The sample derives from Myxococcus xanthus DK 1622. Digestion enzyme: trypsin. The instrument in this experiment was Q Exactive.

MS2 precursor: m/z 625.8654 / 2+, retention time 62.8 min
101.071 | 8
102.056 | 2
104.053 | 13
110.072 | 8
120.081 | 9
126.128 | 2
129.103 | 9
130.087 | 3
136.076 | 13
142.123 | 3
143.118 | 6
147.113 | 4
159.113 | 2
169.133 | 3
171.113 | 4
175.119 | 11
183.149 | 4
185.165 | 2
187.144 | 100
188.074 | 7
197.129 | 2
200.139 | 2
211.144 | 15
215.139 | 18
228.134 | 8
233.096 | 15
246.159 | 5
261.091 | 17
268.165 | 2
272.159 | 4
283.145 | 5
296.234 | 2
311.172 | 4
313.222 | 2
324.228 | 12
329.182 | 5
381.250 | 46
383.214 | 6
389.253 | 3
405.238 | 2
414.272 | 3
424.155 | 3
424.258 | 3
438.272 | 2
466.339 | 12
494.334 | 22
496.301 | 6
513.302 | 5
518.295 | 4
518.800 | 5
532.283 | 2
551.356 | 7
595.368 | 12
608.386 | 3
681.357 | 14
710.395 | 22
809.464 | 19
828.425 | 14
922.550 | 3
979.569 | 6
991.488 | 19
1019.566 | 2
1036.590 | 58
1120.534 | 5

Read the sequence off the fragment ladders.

The precursor at m/z 625.8654 with charge 2+ has a neutral mass of 1249.716 Da.

For the y series, read from the C-terminus and start from water plus a proton (19.018):
y1 175.119: +156.101 = R
y2 246.159: +71.040 = A
y3 383.214: +137.055 = H
y4 496.301: +113.087 = L/I
y5 595.368: +99.067 = V
y6 710.395: +115.027 = D
y7 809.464: +99.069 = V
y8 922.550: +113.086 = L/I
y9 979.569: +57.019 = G
y10 1036.590: +57.021 = G
Remainder from the last y ion to MH+: 214.13 = a gap that may be L/I + T (this step gives no order)

From the N-terminus, the b series, with one proton (1.007) as its origin:
b2 215.139: +214.132 = a gap that may be L/I + T (this step gives no order)
b3 272.159: +57.020 = G
b4 329.182: +57.023 = G

What the steps support is [gap 214.132]GGLVDVLHAR; they leave the rest open. I and L are not distinguished.

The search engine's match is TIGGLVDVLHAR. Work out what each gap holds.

TI weighs 214.132, for the gap of 214.132.
The whole peptide comes to 1249.714 Da, against 1249.716 measured.

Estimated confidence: 99%
Fragment assignments: 175.119 -> y1 | 246.159 -> y2 | 383.214 -> y3 | 496.301 -> y4 | 595.368 -> y5 | 710.395 -> y6 | 809.464 -> y7 | 405.238 -> y7++ | 922.550 -> y8 | 979.569 -> y9 | 1036.590 -> y10 | 518.800 -> y10++ | 215.139 -> b2 | 272.159 -> b3 | 329.182 -> b4 | 1019.566 -> y10-NH3 | 197.129 -> b2-H2O | 311.172 -> b4-H2O | 424.258 -> b5-H2O | 187.144 -> a2 | 143.118 -> IG-CO internal | 171.113 -> IG internal | 228.134 -> IGG internal | 110.072 -> imm H
Probably co-isolated: MEYFYETLR, 2+, precursor 626.29. Ions: 261.091 -> b2 | 389.253 -> y3 | 424.155 -> b3 | 518.295 -> y4 | 681.357 -> y5 | 828.425 -> y6 | 991.488 -> y7 | 1120.534 -> y8